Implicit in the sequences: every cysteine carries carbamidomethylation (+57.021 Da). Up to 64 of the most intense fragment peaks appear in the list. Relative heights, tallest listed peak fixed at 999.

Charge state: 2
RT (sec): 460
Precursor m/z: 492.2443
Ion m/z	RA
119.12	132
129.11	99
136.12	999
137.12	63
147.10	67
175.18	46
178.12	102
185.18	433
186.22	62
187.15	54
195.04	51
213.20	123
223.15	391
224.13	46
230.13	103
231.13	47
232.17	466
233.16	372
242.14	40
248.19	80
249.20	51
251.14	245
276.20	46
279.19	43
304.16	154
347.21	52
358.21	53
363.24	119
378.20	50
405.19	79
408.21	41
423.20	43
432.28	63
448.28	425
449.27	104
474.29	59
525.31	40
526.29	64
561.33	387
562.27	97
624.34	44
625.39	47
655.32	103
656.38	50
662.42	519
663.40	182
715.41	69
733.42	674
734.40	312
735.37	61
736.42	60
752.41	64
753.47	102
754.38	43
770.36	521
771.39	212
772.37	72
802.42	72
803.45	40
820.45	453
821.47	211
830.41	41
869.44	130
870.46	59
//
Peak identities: [(175.18, "y1"), (223.15, "a2"), (232.17, "y2"), (251.14, "b2"), (304.16, "b3-H2O"), (347.21, "y3"), (405.19, "b4-H2O"), (423.20, "b4"), (448.28, "y4"), (449.27, "y4 isotope"), (561.33, "y5"), (562.27, "y5 isotope"), (662.42, "y6"), (663.40, "y6 isotope"), (715.41, "y7-H2O"), (733.42, "y7"), (734.40, "y7 isotope"), (752.41, "b7"), (802.42, "y8-H2O"), (820.45, "y8"), (821.47, "y8 isotope")]
Potential peptides:
* YSATITDGR, confident
PTMs: none; Molecular formula: C41H66N12O16; Monoisotopic mass: 982.4720 Da; Bonds covered: 8 of 8; Protein: Biofilm-associated protein (Nmar_1399, A9A3N3); Protein's organism: Nitrosopumilus maritimus; Neutral mass: 982.474 Da; Residues whose order the peaks leave open: none

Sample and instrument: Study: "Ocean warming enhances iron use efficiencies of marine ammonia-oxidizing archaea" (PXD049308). This sample is of Nitrosopumilus maritimus SCM1 origin. Sample details: strain: SCM1; material: whole cells; medium: trace metal clean medium with 1 mM ammonia. Digest: trypsin. For these measurements the instrument was Orbitrap Fusion. The fragment scans are low resolution (about ±0.5 m/z).